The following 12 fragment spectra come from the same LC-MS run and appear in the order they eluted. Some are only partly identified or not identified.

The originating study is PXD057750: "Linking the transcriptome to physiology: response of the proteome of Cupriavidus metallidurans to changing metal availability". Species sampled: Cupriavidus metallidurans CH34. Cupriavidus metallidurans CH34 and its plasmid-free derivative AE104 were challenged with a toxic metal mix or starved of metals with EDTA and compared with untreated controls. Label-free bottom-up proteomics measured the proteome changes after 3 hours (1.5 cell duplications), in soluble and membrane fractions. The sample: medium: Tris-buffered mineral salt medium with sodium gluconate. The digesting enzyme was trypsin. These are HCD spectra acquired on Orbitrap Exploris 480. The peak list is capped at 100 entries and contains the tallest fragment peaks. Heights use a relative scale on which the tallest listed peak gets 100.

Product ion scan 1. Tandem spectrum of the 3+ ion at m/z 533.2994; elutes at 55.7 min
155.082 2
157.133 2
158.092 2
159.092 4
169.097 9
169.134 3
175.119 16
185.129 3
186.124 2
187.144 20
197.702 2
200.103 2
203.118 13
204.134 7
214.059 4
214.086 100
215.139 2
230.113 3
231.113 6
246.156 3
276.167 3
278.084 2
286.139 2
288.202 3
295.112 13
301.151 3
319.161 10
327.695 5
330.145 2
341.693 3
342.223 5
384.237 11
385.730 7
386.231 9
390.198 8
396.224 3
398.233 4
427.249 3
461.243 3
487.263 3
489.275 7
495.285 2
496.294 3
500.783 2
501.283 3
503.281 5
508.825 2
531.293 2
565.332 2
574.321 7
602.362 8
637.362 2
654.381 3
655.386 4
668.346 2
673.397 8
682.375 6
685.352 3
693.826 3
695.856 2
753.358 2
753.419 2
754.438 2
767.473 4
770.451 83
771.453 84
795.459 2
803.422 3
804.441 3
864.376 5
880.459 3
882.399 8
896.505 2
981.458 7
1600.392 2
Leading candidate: GKRPGWLTQALAN(deam)GK 0.90
Formula: C71H116N22O20; Precursor mass error: +1.7 ppm; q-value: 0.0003; Order not fixed by the main ion series: G1-K2, P4-G5, G14-K15
What each peak is:
m/z 204.13: y2
m/z 319.16: y3
m/z 390.20: y4
m/z 503.28: y5
m/z 574.32: y6
m/z 803.42: y8
m/z 186.12: b2
m/z 342.22: b3
m/z 496.29: b5
m/z 682.38: b6
m/z 341.69: b6^2+
m/z 795.46: b7
m/z 398.23: b7^2+
m/z 896.51: b8
m/z 301.15: y3-H2O
m/z 685.35: y7-NH3
m/z 169.10: b2-NH3
m/z 654.38: a6
m/z 159.09: Imm-W

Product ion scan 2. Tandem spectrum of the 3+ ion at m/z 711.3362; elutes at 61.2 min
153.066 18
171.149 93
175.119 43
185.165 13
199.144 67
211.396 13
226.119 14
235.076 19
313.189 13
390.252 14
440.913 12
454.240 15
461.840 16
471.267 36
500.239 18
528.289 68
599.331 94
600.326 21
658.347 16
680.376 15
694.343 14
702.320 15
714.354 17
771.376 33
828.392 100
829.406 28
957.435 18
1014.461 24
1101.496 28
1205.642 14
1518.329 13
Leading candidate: VVVN(deam)DLGVSM(ox)SGEGGDAGPAQR 0.90
Formula: C86H142N26O35S; Precursor mass error: +0.8 ppm; Order not fixed by the main ion series: V3-M10, P19-Q21
What each peak is:
m/z 175.12: y1
m/z 471.27: y4
m/z 528.29: y5
m/z 599.33: y6
m/z 714.35: y7
m/z 771.38: y8
m/z 828.39: y9
m/z 957.44: y10
m/z 1014.46: y11
m/z 1101.50: y12
m/z 199.14: b2
m/z 454.24: y4-NH3
m/z 171.15: a2
m/z 226.12: int. AGP
m/z 235.08: int. SM(ox)

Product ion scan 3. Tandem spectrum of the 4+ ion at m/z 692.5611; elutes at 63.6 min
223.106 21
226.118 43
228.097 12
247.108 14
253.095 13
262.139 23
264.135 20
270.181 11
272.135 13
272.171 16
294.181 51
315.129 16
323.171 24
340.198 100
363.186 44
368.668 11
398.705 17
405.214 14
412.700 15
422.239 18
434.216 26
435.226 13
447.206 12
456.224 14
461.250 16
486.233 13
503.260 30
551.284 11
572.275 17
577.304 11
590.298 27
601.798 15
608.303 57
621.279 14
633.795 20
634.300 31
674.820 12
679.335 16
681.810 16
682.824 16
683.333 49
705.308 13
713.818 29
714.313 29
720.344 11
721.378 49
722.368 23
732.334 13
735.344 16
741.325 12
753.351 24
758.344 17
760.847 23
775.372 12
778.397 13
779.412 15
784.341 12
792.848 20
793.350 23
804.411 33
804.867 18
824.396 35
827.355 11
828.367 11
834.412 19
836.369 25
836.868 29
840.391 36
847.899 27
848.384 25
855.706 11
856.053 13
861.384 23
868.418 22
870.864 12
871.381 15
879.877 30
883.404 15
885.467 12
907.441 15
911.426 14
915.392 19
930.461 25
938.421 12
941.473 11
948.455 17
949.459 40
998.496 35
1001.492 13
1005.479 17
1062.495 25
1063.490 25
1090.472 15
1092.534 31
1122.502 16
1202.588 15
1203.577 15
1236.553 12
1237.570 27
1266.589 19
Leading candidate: ANPGK(cam)YSYASSGTC(cam)GFGHM(ox)LGEQFK 0.35; or (cam)-ANPGKYSYASSGTC(cam)GFGHM(ox)LGEQFK 0.35; or none of these 0.30
The peaks do not settle the modification site.
What each peak is for the leading candidate:
m/z 294.18: y2
m/z 422.24: y3
m/z 551.28: y4
m/z 608.30: y5
m/z 721.38: y6
m/z 868.42: y7
m/z 1005.48: y8
m/z 1062.50: y9
m/z 1266.59: y11
m/z 633.80: y11^2+
m/z 713.82: y12^2+
m/z 792.85: y14^2+
m/z 836.37: y15^2+
m/z 879.88: y16^2+
m/z 915.39: y17^2+
m/z 861.38: y23^3+
m/z 775.37: b7
m/z 938.42: b8
m/z 405.21: y3-NH3
m/z 590.30: y5-H2O
m/z 998.50: y9-CH4SO
m/z 1202.59: y11-CH4SO
m/z 601.80: y11-CH4SO^2+
m/z 681.81: y12-CH4SO^2+
m/z 705.31: y12-NH3^2+
m/z 760.85: y14-CH4SO^2+
m/z 784.34: y14-NH3^2+
m/z 827.36: y15-H2O^2+
m/z 870.86: y16-H2O^2+
m/z 871.38: y16-NH3^2+
m/z 883.40: y17-CH4SO^2+
m/z 758.34: b7-NH3
m/z 315.13: int. GEQ
m/z 340.20: int. PGK(cam)
m/z 503.26: int. PGK(cam)Y
m/z 753.35: int. PGK(cam)YSY
m/z 634.30: y11^2+ 13C
m/z 714.31: y12^2+ 13C
m/z 793.35: y14^2+ 13C
m/z 836.87: y15^2+ 13C
m/z 1063.49: y9 13C

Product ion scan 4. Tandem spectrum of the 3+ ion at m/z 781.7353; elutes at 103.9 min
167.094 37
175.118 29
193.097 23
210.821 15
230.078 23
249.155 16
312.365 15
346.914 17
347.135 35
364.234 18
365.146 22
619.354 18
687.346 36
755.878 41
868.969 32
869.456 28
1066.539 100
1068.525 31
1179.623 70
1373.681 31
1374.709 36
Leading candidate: GDGYTILIHH(cam)IGMSTAPALYR 0.35; or none of these 0.65
What each peak is:
m/z 175.12: y1
m/z 619.35: y5
m/z 1066.54: y10
m/z 1179.62: y11
m/z 1373.68: y12
m/z 687.35: y12^2+
m/z 755.88: y13^2+
m/z 868.97: y15^2+
m/z 230.08: b3
m/z 364.23: int. LIH

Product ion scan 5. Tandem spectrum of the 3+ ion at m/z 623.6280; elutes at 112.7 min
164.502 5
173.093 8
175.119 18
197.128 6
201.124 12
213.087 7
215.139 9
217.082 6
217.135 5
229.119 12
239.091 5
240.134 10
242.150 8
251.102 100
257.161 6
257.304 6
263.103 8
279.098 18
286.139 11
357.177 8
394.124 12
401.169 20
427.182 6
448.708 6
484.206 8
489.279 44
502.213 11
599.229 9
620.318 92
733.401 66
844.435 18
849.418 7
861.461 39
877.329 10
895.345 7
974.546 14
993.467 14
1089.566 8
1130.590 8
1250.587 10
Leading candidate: DYDTN(deam)GLDIQIMSQVR 0.90
Formula: C78H125N21O30S; Precursor mass error: -0.0 ppm; Order not fixed by the main ion series: D1-Y2, T4-L7, S13-V15
What each peak is:
m/z 175.12: y1
m/z 489.28: y4
m/z 620.32: y5
m/z 733.40: y6
m/z 861.46: y7
m/z 974.55: y8
m/z 1089.57: y9
m/z 279.10: b2
m/z 394.12: b3
m/z 257.16: y2-NH3
m/z 844.44: y7-NH3
m/z 877.33: b8-H2O
m/z 251.10: a2
m/z 201.12: int. LD-CO
m/z 217.08: int. DT
m/z 229.12: int. LD
m/z 242.15: int. IQ
m/z 286.14: int. N(deam)GL
m/z 357.18: int. DIQ
m/z 401.17: int. N(deam)GLD

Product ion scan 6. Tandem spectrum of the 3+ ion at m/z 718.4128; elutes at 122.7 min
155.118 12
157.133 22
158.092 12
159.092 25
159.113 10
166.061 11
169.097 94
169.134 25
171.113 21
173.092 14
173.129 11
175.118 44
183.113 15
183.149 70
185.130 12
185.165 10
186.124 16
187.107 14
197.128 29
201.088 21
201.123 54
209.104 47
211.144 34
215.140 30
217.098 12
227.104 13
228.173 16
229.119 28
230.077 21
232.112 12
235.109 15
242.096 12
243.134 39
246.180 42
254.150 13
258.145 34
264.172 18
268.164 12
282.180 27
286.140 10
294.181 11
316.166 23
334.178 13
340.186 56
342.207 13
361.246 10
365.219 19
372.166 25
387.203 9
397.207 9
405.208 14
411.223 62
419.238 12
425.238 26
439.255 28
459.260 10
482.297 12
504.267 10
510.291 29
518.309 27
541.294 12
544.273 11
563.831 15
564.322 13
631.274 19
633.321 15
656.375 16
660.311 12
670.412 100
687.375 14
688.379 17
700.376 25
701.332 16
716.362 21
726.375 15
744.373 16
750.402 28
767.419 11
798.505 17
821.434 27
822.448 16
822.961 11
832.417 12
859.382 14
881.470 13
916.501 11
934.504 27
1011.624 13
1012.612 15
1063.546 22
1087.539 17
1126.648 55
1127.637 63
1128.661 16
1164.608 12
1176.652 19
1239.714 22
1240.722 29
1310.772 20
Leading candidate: APIEVFSVAIN(deam)NVKPVVEVK 0.65; or APIEVFSVAINN(deam)VKPVVEVK 0.30
The peaks do not settle the modification site.
What each peak is for the leading candidate:
m/z 246.18: y2
m/z 670.41: y6
m/z 798.51: y7
m/z 1011.62: y9
m/z 1126.65: y10
m/z 563.83: y10^2+
m/z 1239.71: y11
m/z 1310.77: y12
m/z 169.10: b2
m/z 282.18: b3
m/z 411.22: b4
m/z 510.29: b5
m/z 264.17: b3-H2O
m/z 726.38: b7-H2O
m/z 482.30: a5
m/z 258.15: int. SVA
m/z 316.17: int. VFS-H2O
m/z 334.18: int. VFS
m/z 340.19: int. PIE
m/z 425.24: int. PVVE
m/z 439.26: int. PIEV
m/z 1240.72: y11 13C

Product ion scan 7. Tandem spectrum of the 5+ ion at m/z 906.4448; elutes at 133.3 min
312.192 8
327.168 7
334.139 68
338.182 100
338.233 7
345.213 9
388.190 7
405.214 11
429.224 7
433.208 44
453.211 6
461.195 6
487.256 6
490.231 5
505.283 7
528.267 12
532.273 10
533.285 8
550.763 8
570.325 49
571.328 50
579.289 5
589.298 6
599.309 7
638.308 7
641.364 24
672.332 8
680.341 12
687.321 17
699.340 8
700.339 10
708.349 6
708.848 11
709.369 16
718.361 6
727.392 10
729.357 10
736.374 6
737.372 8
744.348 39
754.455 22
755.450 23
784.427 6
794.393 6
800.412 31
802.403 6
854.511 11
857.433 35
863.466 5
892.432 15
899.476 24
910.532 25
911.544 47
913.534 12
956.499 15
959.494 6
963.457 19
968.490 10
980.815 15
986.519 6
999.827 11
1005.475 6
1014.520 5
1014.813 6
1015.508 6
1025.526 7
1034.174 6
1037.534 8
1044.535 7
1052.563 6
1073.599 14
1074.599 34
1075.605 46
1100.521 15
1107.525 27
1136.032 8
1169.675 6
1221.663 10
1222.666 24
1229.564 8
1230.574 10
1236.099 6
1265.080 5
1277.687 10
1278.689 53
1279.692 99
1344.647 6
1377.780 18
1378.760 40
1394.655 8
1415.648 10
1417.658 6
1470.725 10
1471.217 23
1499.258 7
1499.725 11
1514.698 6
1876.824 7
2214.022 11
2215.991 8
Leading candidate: K(cam)ADGSLDLVSTSNAATPLTTDAKPLLTC(cam)DVWEHAYYIDYR 0.20; or (cam)-KADGSLDLVSTSNAATPLTTDAKPLLTC(cam)DVWEHAYYIDYR 0.15; or none of these 0.65
The peaks do not settle the modification site.
What each peak is for the leading candidate:
m/z 338.18: y2
m/z 453.21: y3
m/z 729.36: y5
m/z 892.43: y6
m/z 963.46: y7
m/z 1100.52: y8
m/z 550.76: y8^2+
m/z 1229.56: y9
m/z 1415.65: y10
m/z 1514.70: y11
m/z 2214.02: y17
m/z 1107.53: y17^2+
m/z 1470.73: y24^2+
m/z 980.82: y24^3+
m/z 744.35: b7
m/z 857.43: b8
m/z 429.22: b8^2+
m/z 956.50: b9
m/z 708.85: b14^2+
m/z 1025.53: b10-H2O
m/z 700.34: b14-NH3^2+
m/z 1499.26: b29-NH3^2+
m/z 312.19: int. TPL
m/z 528.27: int. PLTTD
m/z 599.31: int. PLTTDA
m/z 1230.57: y9 13C
m/z 1471.22: y24^2+ 13C

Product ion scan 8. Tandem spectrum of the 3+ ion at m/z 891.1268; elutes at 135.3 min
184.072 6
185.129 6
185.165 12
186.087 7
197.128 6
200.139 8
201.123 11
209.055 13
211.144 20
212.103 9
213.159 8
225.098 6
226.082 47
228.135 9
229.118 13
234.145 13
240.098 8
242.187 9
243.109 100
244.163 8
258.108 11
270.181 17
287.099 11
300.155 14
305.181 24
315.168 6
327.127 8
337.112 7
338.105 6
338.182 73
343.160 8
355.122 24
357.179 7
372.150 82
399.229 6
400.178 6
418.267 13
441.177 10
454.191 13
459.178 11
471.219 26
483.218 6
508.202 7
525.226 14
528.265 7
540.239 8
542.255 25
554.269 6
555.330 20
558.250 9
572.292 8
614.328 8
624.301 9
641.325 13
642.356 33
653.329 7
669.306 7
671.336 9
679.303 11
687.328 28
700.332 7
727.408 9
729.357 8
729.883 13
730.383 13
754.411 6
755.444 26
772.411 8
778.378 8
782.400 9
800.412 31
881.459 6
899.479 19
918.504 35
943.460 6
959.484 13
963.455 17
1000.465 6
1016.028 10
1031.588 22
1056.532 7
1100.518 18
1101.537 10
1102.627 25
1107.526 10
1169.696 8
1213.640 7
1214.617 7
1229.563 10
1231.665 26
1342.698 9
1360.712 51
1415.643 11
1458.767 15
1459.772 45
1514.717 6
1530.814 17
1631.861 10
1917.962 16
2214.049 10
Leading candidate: NQEVAVIGGGN(deam)TAVEEALYLSHIASK 0.90
Formula: C116H187N31O41; Precursor mass error: +3.2 ppm; Order not fixed by the main ion series: N1-Q2, G8-N11, S25-K26
What each peak is:
m/z 234.15: y2
m/z 305.18: y3
m/z 418.27: y4
m/z 555.33: y5
m/z 642.36: y6
m/z 755.44: y7
m/z 918.50: y8
m/z 1031.59: y9
m/z 1102.63: y10
m/z 1231.67: y11
m/z 1360.71: y12
m/z 1459.77: y13
m/z 1530.81: y14
m/z 1631.86: y15
m/z 1917.96: y19
m/z 959.48: y19^2+
m/z 1016.03: y20^2+
m/z 243.11: b2
m/z 372.15: b3
m/z 471.22: b4
m/z 542.26: b5
m/z 641.33: b6
m/z 754.41: b7
m/z 201.12: y4-NH3^2+
m/z 1342.70: y12-H2O
m/z 225.10: b2-H2O
m/z 226.08: b2-NH3
m/z 355.12: b3-NH3
m/z 454.19: b4-NH3
m/z 525.23: b5-NH3
m/z 624.30: b6-NH3
m/z 185.13: int. AL
m/z 185.17: int. VI-CO
m/z 213.16: int. VI
m/z 228.14: int. IGG
m/z 229.12: int. EV
m/z 240.10: int. QE-H2O
m/z 258.11: int. QE
m/z 270.18: int. VAV
m/z 287.10: int. GGGN(deam)
m/z 300.16: int. EVA
m/z 338.18: int. LSH
m/z 357.18: int. QEV

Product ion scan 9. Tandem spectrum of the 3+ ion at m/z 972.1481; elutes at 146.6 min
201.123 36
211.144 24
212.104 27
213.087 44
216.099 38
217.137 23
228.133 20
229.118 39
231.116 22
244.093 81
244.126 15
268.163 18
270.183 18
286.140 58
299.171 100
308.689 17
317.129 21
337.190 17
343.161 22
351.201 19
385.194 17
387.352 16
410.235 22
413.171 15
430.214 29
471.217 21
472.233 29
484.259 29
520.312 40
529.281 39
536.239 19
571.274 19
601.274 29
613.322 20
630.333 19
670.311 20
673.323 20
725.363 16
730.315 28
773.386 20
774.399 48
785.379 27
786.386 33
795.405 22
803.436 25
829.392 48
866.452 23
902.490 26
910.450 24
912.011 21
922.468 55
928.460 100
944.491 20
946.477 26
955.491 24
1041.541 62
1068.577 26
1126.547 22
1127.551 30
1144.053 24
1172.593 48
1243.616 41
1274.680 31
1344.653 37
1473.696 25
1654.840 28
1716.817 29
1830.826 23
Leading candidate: LGQMVTIN(deam)QVLDQETAMIVVEEMGHK 0.65; or LGQMVTINQ(deam)VLDQETAMIVVEEMGHK 0.20; or none of these 0.15
What each peak is for the leading candidate:
m/z 472.23: y4
m/z 601.27: y5
m/z 730.32: y6
m/z 829.39: y7
m/z 928.46: y8
m/z 1041.54: y9
m/z 1172.59: y10
m/z 1243.62: y11
m/z 1344.65: y12
m/z 1473.70: y13
m/z 1716.82: y15
m/z 299.17: b3
m/z 430.21: b4
m/z 529.28: b5
m/z 630.33: b6
m/z 910.45: y8-H2O
m/z 317.13: int. GQM
m/z 343.16: int. N(deam)QV

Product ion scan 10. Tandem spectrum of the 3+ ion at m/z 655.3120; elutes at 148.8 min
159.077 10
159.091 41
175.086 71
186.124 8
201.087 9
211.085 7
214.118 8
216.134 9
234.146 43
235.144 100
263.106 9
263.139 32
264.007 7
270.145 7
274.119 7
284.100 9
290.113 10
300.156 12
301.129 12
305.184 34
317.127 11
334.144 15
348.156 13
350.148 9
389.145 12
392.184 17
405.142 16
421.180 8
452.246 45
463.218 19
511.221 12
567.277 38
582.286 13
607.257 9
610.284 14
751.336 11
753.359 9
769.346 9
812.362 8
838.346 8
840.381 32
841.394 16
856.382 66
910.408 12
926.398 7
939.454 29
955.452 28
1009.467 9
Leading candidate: YVEAFWNVVSW(ox)DFASK 0.65; or YVEAFW(ox)NVVSWDFASK 0.05; or none of these 0.30
The peaks do not settle the modification site.
What each peak is for the leading candidate:
m/z 234.15: y2
m/z 305.18: y3
m/z 452.25: y4
m/z 567.28: y5
m/z 769.35: y6
m/z 856.38: y7
m/z 955.45: y8
m/z 263.14: b2
m/z 392.18: b3
m/z 463.22: b4
m/z 610.28: b5
m/z 910.41: b7
m/z 1009.47: b8
m/z 216.13: y2-H2O
m/z 751.34: y6-H2O
m/z 235.14: a2
m/z 159.08: int. AS
m/z 186.12: int. NV-CO
m/z 201.09: int. EA
m/z 214.12: int. NV
m/z 290.11: int. SW(ox)
m/z 300.16: int. VEA
m/z 301.13: int. WN
m/z 348.16: int. EAF
m/z 405.14: int. SW(ox)D
m/z 159.09: Imm-W

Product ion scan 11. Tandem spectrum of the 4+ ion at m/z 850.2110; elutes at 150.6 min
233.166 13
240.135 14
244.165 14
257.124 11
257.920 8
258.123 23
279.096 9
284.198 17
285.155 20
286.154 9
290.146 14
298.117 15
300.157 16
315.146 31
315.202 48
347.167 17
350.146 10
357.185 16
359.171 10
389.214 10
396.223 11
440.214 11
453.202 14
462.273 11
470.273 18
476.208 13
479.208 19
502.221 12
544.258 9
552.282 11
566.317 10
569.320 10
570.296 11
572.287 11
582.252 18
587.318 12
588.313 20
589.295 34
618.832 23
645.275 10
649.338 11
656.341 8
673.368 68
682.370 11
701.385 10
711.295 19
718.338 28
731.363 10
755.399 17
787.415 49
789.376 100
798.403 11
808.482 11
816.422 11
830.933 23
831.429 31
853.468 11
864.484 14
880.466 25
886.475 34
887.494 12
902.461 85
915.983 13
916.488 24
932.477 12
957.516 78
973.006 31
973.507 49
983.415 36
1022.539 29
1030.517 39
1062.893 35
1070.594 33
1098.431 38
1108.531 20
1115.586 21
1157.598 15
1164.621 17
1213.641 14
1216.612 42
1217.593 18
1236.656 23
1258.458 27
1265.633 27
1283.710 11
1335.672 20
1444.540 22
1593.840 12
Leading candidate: LSYDPIKDFK(cm)PIANVANVANVIAVNPNFPAK 0.60; or LSYDPIK(cm)DFKPIANVANVANVIAVNPNFPAK 0.10; or none of these 0.30
The peaks do not settle the modification site.
What each peak is for the leading candidate:
m/z 315.20: y3
m/z 462.27: y4
m/z 673.37: y6
m/z 787.42: y7
m/z 886.48: y8
m/z 957.52: y9
m/z 1070.59: y10
m/z 1283.71: y12
m/z 479.21: b4
m/z 932.48: b8
m/z 1265.63: b10
m/z 830.93: b14^2+
m/z 880.47: b15^2+
m/z 587.32: b15^3+
m/z 915.98: b16^2+
m/z 973.01: b17^2+
m/z 1022.54: b18^2+
m/z 1164.62: b21^2+
m/z 656.34: y6-NH3
m/z 284.20: int. VIA
m/z 285.16: int. ANV
m/z 359.17: int. PNF
m/z 396.22: int. PIAN
m/z 831.43: b14^2+ 13C
m/z 916.49: b16^2+ 13C
m/z 973.51: b17^2+ 13C

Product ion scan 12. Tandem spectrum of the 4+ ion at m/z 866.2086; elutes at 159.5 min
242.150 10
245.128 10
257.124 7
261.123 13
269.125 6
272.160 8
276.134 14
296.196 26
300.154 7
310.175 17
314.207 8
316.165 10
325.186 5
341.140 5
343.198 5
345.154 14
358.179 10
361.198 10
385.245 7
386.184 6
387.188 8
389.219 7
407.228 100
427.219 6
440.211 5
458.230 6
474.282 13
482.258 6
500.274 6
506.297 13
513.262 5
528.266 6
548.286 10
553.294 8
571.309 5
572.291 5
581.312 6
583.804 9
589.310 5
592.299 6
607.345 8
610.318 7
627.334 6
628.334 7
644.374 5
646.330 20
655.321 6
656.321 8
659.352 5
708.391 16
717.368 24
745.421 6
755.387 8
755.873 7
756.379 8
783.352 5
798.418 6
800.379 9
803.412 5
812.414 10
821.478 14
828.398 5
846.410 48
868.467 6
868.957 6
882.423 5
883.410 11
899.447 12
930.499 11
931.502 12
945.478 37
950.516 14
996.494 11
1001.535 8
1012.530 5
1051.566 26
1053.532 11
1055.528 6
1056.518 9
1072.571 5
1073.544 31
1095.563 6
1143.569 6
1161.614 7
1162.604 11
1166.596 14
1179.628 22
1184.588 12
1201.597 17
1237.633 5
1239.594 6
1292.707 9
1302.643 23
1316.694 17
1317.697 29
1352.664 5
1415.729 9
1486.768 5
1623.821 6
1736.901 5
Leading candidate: LSLAN(deam)AGIGSASHLC(cam)GLLFQSAIQTELTTVPYK 0.98
Formula: C154H249N39O49S; Precursor mass error: +4.1 ppm; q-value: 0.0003; Order not fixed by the main ion series: L1-L3, I8-G16, F19-A22, Y32-K33
What each peak is:
m/z 310.18: y2
m/z 407.23: y3
m/z 506.30: y4
m/z 607.35: y5
m/z 708.39: y6
m/z 821.48: y7
m/z 950.52: y8
m/z 1051.57: y9
m/z 1179.63: y10
m/z 1292.71: y11
m/z 314.21: b3
m/z 385.25: b4
m/z 500.27: b5
m/z 571.31: b6
m/z 628.33: b7
m/z 755.87: b16^2+
m/z 1623.82: b17
m/z 812.41: b17^2+
m/z 1736.90: b18
m/z 868.96: b18^2+
m/z 389.22: y3-H2O
m/z 1161.61: y10-H2O
m/z 581.31: y10-H2O^2+
m/z 296.20: b3-H2O
m/z 482.26: b5-H2O
m/z 553.29: b6-H2O
m/z 610.32: b7-H2O
m/z 803.41: b17-H2O^2+
m/z 242.15: int. IQ
m/z 261.12: int. PY
m/z 272.16: int. SLA
m/z 276.13: int. FQ
m/z 300.15: int. LAN(deam)
m/z 325.19: int. IQT-H2O
m/z 343.20: int. IQT
m/z 387.19: int. SLAN(deam)
m/z 756.38: b16^2+ 13C